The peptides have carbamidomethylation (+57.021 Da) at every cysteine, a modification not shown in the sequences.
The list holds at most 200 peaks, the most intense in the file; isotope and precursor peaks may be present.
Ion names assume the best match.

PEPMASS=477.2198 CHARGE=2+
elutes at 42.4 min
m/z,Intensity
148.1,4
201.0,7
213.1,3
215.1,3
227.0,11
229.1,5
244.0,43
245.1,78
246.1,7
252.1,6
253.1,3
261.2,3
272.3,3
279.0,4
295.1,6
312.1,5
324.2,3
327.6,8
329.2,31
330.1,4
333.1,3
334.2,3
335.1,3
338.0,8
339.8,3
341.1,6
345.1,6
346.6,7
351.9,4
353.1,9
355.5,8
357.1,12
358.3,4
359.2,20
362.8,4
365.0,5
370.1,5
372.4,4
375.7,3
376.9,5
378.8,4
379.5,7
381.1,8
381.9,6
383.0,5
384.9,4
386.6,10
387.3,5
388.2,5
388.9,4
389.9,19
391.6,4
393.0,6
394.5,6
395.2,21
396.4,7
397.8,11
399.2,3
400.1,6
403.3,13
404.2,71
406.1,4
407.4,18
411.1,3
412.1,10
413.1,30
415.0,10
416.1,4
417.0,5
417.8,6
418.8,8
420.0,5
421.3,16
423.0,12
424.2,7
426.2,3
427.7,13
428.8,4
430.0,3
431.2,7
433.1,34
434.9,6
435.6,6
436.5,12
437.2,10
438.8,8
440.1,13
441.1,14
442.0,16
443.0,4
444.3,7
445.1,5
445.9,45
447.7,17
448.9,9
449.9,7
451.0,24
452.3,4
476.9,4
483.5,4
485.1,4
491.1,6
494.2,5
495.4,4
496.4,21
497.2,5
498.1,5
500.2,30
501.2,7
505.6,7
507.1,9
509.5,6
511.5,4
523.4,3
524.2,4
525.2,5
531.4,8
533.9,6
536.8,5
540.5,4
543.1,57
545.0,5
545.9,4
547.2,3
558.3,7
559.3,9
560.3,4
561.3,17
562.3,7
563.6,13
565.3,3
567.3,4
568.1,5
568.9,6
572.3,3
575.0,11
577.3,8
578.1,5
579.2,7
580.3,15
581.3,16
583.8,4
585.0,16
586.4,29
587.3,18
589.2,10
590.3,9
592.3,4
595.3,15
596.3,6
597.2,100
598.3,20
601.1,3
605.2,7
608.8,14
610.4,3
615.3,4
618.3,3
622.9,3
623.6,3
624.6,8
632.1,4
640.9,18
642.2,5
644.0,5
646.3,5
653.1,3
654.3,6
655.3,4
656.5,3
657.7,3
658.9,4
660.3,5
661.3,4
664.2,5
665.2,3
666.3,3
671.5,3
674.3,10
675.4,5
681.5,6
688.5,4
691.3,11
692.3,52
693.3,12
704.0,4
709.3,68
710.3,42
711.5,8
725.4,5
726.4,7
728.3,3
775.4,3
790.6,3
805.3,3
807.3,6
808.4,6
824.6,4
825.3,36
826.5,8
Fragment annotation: 245.1 (y2 +PE), 359.2 (y3 +N), 597.2 (y5 +TH), 710.3 (y6 +L), 825.3 (y7 +D), 413.1 (y7²⁺), 244.0 (b3 +GAD), 357.1 (b4 +L), 595.3 (b6 +TH), 709.3 (b7 +N), 691.3 (b7-H2O), 227.0 (y2-H2O or b3-NH3), 692.3 (b7-NH3 or y6-H2O), 596.3 (b6 iso1), 598.3 (y5 iso1), 711.5 (y6 iso1)
Likeliest peptide: GADLTHNPE, 99%
Modifications: none
Calculated monoisotopic mass: 952.4250 Da
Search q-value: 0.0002
Neutral mass: 952.425 Da

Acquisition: Sample origin: Schizosaccharomyces pombe OY26. The digest was prepared with Glu-C. Tandem mass spectra were obtained on LTQ Orbitrap Elite by means of CID fragmentation. MS2 resolution: low (0.5 m/z tolerance).